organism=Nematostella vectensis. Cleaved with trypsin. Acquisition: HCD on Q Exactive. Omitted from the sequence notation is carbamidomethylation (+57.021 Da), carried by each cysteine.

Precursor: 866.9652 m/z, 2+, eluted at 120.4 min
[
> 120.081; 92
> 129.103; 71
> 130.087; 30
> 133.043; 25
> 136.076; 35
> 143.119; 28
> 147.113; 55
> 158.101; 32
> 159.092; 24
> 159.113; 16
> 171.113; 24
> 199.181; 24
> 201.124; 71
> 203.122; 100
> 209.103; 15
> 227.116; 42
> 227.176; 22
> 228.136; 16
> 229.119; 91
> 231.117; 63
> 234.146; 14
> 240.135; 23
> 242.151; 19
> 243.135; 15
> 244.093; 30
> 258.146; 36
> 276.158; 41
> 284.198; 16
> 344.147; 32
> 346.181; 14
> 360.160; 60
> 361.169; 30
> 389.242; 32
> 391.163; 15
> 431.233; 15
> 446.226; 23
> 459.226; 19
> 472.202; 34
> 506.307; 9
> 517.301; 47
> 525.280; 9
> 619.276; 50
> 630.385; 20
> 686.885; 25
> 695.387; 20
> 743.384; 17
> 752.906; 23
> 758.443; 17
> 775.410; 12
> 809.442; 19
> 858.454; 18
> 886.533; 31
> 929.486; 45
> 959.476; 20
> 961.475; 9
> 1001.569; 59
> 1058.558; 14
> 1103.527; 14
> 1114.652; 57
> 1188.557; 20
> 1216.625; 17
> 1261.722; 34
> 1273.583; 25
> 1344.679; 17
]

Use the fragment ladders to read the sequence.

With m/z 866.9652 and charge 2+, the precursor has a neutral mass of 1731.916 Da.

The y-ion series, read from the C-terminus, with a start of 19.018 (water plus a proton):
y1 147.113: +128.095 = K
y2 276.158: +129.045 = E
y3 389.242: +113.084 = L/I
y 517.301: +128.059 = a gap that may be Q, or A + G (this step gives no order)
y 630.385: +113.084 = L/I
y 758.443: +128.058 = Q
y 886.533: +128.090 = K
y 1001.569: +115.036 = D
y 1114.652: +113.083 = L/I
y 1261.722: +147.070 = F
Subtracting the last y ion from MH+: 471.20 = an unread stretch

b-ion series, N-terminus onward, starting at 1.007 (a proton):
b2 229.119: +228.112 = a gap that may be D + L/I, or E + V, or M + P (this step gives no order)
b3 344.147: +115.028 = D
b4 472.202: +128.055 = Q
b5 619.276: +147.074 = F
b 1103.527: +484.251 = an unread stretch
b 1216.625: +113.098 = L/I
b 1344.679: +128.054 = a gap that may be Q, or A + G (this step gives no order)
Gap from the last b ion to MH+ - H2O: 370.23 = an unread stretch

Together the steps give <gap 228.112>DQFLDKQL<gap 128.054>LEK, with each open stretch written as its mass. Mass does not tell L from I, so L stands for either.

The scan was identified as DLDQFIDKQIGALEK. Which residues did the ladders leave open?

DL weighs 228.111, for the gap of 228.112.
GA weighs 128.059, for the gap of 128.054.
The peptide's calculated mass is 1731.904 Da.

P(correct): 0.99
Peak assignments: 120.081 imm. F | 229.119 b2 | 129.103 y1-H2O | 201.124 a2 | 1001.569 y9 | 1114.652 y10 | 147.113 y1 | 619.276 b5 | 517.301 y5 | 276.158 y2 | 258.146 y2-H2O | 1261.722 y11 | 472.202 b4 | 344.147 b3 | 389.242 y3 | 886.533 y8 | 130.087 y1-NH3 | 244.093 internal DQ | 143.119 internal IG-CO | 686.885 y12-NH3^2 | 171.113 internal IG | 752.906 y13^2 | 630.385 y6 | 695.387 y12^2 | 242.151 internal QI | 809.442 y14^2 | 858.454 precursor-NH3^2 | 1216.625 b10 | 758.443 y7 | 1344.679 b12 | 391.163 internal DQF | 243.135 internal LE | 1103.527 b9